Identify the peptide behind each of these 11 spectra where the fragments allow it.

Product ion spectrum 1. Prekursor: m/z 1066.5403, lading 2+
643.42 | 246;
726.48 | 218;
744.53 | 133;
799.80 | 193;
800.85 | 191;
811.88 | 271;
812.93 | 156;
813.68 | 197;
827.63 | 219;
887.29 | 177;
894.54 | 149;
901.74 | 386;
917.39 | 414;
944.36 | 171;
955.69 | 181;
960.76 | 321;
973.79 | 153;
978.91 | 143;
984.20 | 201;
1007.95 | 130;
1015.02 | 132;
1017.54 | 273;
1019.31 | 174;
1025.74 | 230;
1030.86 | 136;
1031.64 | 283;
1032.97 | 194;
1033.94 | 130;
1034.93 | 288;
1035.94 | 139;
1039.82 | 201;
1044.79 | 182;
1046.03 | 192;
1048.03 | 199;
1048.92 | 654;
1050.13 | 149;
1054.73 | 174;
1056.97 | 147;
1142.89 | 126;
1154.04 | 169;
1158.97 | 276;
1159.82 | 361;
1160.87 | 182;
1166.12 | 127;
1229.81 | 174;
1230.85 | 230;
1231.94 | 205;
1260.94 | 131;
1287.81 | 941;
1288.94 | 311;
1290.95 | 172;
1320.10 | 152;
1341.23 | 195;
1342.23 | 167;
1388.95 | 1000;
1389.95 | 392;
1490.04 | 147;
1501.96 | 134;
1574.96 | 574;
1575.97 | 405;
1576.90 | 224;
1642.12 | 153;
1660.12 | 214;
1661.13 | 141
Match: MAPAASGASSEAQAATSGLVGIGK (0.90)
Peak identities: 726.48 is b9-18; 744.53 is b9; 813.68 is b10-18 or y9-18; 917.39 is y21^2+; 960.76 is b11; 973.79 is y11; 1031.64 is b12; 1159.82 is b13; 1160.87 is b13 M+1; 1230.85 is b14; 1231.94 is b14 M+1; 1388.95 is y15; 1389.95 is y15 M+1; 1490.04 is b17; 1642.12 is b19-18; 1660.12 is b19; 1661.13 is b19 M+1

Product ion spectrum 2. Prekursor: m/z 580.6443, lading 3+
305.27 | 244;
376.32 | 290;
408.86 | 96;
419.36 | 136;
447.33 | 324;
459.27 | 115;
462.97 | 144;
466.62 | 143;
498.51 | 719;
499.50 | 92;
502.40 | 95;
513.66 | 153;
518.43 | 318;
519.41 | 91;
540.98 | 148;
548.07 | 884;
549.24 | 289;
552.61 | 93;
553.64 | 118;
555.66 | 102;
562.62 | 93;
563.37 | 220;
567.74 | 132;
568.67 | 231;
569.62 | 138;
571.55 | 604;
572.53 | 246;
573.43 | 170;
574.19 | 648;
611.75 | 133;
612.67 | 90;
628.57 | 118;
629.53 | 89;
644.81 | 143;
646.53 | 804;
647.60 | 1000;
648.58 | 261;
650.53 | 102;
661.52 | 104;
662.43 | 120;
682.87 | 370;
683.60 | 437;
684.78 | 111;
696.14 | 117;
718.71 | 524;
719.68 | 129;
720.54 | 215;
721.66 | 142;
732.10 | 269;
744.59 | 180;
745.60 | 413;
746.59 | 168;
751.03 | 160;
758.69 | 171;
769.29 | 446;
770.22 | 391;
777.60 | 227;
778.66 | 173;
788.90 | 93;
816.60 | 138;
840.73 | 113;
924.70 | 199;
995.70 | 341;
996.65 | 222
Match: LAM[Oxidation]VAAFGFAVQAAATGK (0.99)
Peak identities: 305.27 is y3; 376.32 is y4; 408.86 is y9^2+; 447.33 is y5; 462.97 is b9^2+; 498.51 is b10^2+; 502.40 is b5; 518.43 is y6; 519.41 is y6 M+1; 548.07 is b11^2+; 646.53 is y7; 647.60 is b13^2+; 682.87 is b14^2+; 718.71 is b15^2+; 720.54 is b7; 745.60 is y8; 746.59 is y8 M+1; 769.29 is b16^2+; 777.60 is b8; 816.60 is y9; 924.70 is b9; 995.70 is b10; 996.65 is b10 M+1

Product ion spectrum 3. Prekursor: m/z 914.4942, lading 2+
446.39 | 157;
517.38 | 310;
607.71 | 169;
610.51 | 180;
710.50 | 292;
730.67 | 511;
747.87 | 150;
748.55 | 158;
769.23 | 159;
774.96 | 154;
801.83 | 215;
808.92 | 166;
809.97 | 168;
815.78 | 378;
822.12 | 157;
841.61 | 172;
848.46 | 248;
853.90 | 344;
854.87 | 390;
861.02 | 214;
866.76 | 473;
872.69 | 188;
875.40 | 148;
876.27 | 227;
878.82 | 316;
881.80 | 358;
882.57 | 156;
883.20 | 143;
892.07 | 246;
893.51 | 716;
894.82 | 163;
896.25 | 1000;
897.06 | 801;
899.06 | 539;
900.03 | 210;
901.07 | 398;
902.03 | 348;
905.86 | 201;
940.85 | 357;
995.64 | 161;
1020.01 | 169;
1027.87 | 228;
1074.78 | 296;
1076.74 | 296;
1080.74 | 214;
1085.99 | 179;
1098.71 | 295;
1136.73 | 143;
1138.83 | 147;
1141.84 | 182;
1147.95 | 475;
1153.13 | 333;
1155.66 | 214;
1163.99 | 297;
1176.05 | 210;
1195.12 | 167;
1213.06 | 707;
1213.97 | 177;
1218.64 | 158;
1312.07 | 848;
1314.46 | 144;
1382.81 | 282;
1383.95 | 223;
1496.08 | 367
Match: [Acetyl]-ALAGIAAAGAM[Oxidation]AAGGVALWK (0.99)
Peak identities: 446.39 is y3; 517.38 is y4; 610.51 is b7; 730.67 is y7; 801.83 is y8 or y18^2+; 854.87 is y9-18; 872.69 is y9; 905.86 is prec-18^2+; 1020.01 is y10; 1027.87 is b12; 1080.74 is b13-18; 1098.71 is b13; 1147.95 is y12; 1155.66 is b14; 1213.06 is b15; 1213.97 is b15 M+1; 1218.64 is y13; 1312.07 is b16; 1382.81 is b17; 1383.95 is b17 M+1; 1496.08 is b18

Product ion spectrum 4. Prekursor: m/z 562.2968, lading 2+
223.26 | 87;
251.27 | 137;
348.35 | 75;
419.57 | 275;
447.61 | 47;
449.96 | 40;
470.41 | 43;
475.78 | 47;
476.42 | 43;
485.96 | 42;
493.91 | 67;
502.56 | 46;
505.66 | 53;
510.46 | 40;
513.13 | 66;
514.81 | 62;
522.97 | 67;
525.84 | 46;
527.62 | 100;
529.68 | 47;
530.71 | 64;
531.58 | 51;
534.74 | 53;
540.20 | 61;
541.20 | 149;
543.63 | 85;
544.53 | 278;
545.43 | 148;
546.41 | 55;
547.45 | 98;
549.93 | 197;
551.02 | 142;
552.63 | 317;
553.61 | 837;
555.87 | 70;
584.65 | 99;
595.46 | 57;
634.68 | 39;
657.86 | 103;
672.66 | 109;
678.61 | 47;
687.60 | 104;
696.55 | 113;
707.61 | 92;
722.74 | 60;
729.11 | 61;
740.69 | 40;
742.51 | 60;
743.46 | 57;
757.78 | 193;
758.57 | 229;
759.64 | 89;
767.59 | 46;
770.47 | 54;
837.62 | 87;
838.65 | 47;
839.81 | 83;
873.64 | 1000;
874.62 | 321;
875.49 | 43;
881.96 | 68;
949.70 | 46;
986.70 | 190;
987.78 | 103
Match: HLDAGNVLER (0.99)
Peak identities: 223.26 is a2; 251.27 is b2; 348.35 is b3-18; 476.42 is b5-18; 493.91 is y9^2+; 553.61 is prec-18^2+; 687.60 is y6; 707.61 is b7; 758.57 is y7; 759.64 is y7 M+1; 873.64 is y8; 874.62 is y8 M+1; 949.70 is b9; 986.70 is y9; 987.78 is y9 M+1

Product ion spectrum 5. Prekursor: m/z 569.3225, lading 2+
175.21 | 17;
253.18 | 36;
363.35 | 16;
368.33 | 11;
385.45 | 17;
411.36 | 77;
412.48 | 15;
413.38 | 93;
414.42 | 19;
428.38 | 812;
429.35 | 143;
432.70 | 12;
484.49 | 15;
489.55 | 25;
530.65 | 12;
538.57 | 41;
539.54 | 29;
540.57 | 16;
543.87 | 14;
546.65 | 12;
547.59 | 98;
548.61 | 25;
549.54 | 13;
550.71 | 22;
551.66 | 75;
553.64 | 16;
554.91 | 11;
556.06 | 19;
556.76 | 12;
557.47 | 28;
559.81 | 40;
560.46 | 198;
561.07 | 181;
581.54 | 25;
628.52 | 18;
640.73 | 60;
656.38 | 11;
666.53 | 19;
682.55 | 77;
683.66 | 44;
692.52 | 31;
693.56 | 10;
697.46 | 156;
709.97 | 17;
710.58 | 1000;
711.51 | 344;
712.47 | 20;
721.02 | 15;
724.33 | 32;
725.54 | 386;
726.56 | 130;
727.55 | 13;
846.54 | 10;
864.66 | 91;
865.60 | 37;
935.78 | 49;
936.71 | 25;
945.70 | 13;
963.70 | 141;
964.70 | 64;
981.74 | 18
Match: [Acetyl]-TIRPAEPGVR (0.99)
Peak identities: 411.36 is y4-17; 412.48 is y4-17 M+1; 413.38 is b3; 414.42 is b3 M+1; 428.38 is y4; 429.35 is y4 M+1; 557.47 is y5; 560.46 is prec-18^2+; 581.54 is b5; 682.55 is a6; 692.52 is b6-18; 710.58 is b6; 711.51 is b6 M+1; 725.54 is y7; 726.56 is y7 M+1; 864.66 is b8; 865.60 is b8 M+1; 963.70 is b9; 964.70 is b9 M+1

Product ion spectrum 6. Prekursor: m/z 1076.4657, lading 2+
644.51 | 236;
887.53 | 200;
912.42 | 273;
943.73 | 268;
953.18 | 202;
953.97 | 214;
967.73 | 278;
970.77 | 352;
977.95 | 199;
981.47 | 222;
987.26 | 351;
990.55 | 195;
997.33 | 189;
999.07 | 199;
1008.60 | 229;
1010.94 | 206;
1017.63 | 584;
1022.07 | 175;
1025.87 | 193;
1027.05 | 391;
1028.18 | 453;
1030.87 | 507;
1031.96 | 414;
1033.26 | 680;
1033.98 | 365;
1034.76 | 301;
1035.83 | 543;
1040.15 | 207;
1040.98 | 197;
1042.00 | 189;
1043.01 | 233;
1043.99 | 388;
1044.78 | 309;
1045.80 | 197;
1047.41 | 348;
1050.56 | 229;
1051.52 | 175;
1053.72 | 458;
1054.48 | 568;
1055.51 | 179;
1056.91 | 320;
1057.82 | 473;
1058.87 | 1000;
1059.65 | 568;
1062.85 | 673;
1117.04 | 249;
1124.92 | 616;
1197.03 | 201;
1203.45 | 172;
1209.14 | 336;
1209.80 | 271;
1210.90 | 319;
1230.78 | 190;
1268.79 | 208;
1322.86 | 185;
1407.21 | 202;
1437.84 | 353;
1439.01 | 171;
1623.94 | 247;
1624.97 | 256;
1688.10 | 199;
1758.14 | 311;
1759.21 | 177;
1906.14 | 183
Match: SAQELDADLENYHAEAM[Oxidation]QT (0.99)
Peak identities: 644.51 is b6; 943.73 is b9; 953.18 is b17^2+; 1033.26 is y18^2+; 1209.80 is y10; 1322.86 is y11; 1437.84 is y12; 1439.01 is y12 M+1; 1623.94 is y14; 1624.97 is y14 M+1; 1758.14 is b16; 1759.21 is b16 M+1

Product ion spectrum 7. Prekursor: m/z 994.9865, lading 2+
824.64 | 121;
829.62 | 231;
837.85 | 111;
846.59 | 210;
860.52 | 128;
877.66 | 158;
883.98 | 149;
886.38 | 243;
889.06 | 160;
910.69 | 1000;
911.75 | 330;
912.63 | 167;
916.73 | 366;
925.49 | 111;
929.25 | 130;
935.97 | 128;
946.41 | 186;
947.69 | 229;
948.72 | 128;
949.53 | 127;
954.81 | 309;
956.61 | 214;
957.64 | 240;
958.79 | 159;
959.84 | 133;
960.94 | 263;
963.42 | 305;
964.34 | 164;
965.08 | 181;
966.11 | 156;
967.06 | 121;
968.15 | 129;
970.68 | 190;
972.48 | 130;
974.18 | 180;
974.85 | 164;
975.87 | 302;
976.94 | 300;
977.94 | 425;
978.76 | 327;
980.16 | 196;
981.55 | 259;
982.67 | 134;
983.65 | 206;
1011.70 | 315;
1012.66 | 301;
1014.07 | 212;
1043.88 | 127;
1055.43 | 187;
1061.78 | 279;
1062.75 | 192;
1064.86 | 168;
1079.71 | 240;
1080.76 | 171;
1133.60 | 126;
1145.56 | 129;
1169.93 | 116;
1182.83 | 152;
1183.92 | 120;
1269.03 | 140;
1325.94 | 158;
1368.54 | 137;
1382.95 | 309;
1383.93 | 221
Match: AFGM[Oxidation]LAGGSGLTPM[Oxidation]YQVTR (0.90)
Peak identities: 910.69 is y7; 911.75 is y7 M+1; 1011.70 is y8; 1079.71 is b12; 1080.76 is b12 M+1; 1325.94 is y12; 1382.95 is y13; 1383.93 is y13 M+1

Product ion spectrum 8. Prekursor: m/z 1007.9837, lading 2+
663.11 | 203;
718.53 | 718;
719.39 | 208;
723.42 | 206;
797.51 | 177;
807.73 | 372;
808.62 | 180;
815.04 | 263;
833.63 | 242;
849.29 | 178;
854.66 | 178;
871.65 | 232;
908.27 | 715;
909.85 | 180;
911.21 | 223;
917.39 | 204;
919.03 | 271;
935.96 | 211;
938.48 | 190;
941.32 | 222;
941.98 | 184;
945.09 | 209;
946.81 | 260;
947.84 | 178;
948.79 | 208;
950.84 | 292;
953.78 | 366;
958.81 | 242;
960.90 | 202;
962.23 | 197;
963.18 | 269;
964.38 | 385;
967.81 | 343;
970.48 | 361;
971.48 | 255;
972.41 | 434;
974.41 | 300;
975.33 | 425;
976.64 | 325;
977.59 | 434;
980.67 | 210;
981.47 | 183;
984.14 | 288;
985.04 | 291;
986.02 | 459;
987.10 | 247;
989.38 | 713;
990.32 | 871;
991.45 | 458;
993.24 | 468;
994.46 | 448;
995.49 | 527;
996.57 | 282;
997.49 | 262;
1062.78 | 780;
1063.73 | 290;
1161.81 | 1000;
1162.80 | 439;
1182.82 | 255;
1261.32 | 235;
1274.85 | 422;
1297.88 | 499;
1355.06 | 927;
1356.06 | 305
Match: LSWGPEAIVNDDPNFQGR (0.90)
Peak identities: 718.53 is y6; 719.39 is y6 M+1; 833.63 is y7; 854.66 is b8; 908.27 is y16^2+; 948.79 is y8; 953.78 is b9; 1062.78 is y9; 1063.73 is y9 M+1; 1161.81 is y10; 1162.80 is y10 M+1; 1182.82 is b11; 1274.85 is y11; 1297.88 is b12

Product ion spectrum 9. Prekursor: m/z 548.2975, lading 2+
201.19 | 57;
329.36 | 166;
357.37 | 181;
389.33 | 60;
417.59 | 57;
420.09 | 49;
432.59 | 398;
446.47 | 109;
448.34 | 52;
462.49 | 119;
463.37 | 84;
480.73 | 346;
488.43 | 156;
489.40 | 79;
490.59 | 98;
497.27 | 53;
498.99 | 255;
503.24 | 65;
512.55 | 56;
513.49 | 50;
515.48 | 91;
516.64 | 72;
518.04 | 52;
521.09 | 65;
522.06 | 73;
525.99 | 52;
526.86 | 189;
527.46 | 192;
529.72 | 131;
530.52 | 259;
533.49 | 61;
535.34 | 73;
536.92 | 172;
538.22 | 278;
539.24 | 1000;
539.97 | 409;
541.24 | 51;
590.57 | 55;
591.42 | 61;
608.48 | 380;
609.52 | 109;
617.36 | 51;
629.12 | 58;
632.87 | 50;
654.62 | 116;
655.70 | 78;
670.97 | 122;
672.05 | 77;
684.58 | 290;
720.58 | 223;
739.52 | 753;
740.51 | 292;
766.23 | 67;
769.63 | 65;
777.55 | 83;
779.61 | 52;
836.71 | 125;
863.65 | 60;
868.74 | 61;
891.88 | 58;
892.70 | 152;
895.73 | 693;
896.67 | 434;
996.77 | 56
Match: VTGVMGSFLGK (0.99)
Peak identities: 201.19 is b2; 329.36 is a4; 357.37 is b4; 446.47 is y4-18; 448.34 is y9^2+; 488.43 is b5; 498.99 is y10^2+; 527.46 is b6-18; 533.49 is y5-18; 539.24 is prec-18^2+; 590.57 is y6-18; 591.42 is y6-17; 608.48 is y6; 609.52 is y6 M+1; 739.52 is y7; 740.51 is y7 M+1; 779.61 is b8; 892.70 is b9; 895.73 is y9; 896.67 is y9 M+1; 996.77 is y10

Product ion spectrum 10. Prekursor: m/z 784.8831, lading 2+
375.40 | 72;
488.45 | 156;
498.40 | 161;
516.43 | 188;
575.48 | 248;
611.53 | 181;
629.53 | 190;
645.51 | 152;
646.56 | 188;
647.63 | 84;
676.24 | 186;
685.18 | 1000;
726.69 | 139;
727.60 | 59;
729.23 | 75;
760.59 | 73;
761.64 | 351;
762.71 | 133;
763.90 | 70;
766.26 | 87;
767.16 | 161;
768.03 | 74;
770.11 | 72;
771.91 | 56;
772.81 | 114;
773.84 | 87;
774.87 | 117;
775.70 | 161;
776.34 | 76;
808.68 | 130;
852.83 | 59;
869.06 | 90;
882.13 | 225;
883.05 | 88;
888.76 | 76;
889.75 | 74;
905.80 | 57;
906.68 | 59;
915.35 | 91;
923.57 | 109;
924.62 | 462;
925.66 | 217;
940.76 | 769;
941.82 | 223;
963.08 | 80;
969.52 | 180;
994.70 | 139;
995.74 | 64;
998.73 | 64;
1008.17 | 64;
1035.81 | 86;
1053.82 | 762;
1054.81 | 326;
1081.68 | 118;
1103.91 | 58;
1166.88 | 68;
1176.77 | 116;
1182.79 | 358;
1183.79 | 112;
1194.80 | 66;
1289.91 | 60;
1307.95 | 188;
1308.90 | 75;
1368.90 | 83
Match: SLWEEYDASLLSR (0.99)
Peak identities: 375.40 is y3; 488.45 is y4 or a4; 498.40 is b4-18; 516.43 is b4; 575.48 is y5; 629.53 is y6-17; 645.51 is b5; 646.56 is y6; 647.63 is y6 M+1; 685.18 is y11^2+; 761.64 is y7; 762.71 is y7 M+1; 808.68 is b6; 906.68 is y8-18; 923.57 is b7; 924.62 is y8; 925.66 is y8 M+1; 994.70 is b8; 995.74 is b8 M+1; 1035.81 is y9-18; 1053.82 is y9; 1054.81 is y9 M+1; 1081.68 is b9; 1166.88 is a10; 1176.77 is b10-18; 1182.79 is y10; 1183.79 is y10 M+1; 1194.80 is b10; 1289.91 is b11-18; 1307.95 is b11; 1308.90 is b11 M+1; 1368.90 is y11

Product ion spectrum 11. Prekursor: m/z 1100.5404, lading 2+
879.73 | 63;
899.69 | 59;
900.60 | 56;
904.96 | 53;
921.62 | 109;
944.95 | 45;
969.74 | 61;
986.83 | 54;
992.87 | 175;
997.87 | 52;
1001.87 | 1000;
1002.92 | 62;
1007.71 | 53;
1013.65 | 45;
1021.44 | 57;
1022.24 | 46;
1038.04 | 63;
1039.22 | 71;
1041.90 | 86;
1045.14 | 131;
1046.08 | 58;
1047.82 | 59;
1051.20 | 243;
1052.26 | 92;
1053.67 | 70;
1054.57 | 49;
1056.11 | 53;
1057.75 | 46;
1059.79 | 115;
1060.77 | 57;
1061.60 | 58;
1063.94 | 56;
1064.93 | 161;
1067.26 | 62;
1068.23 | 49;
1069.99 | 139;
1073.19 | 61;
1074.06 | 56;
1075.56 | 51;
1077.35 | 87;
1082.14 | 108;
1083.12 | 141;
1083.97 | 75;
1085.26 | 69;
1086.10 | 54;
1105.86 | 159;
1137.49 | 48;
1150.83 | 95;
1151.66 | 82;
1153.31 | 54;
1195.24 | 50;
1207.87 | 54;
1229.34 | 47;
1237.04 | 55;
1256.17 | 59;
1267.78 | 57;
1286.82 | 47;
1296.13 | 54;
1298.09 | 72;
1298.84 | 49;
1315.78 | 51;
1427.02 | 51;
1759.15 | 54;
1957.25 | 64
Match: VVPAMM[Oxidation]EEFSYTNTLQVPK (0.55) / VVPAM[Oxidation]MEEFSYTNTLQVPK (0.35)
The fragments leave the site open.
Peak identities (top candidate): 992.87 is y17-18^2+; 1001.87 is y17^2+; 1051.20 is y18^2+; 1063.94 is y9; 1150.83 is y10; 1151.66 is y10 M+1; 1298.09 is y11; 1427.02 is y12; 1957.25 is b17

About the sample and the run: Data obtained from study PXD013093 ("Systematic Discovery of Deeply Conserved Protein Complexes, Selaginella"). Sample source (organism): Selaginella moellendorffii. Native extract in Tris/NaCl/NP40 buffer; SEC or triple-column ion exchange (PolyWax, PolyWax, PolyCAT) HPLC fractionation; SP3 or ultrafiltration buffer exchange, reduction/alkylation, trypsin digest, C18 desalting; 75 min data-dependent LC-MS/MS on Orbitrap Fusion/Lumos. The enzyme used for digestion was trypsin. MS/MS acquired on Orbitrap Fusion Lumos. Fragments were measured at unit resolution, so match them within 0.5 m/z.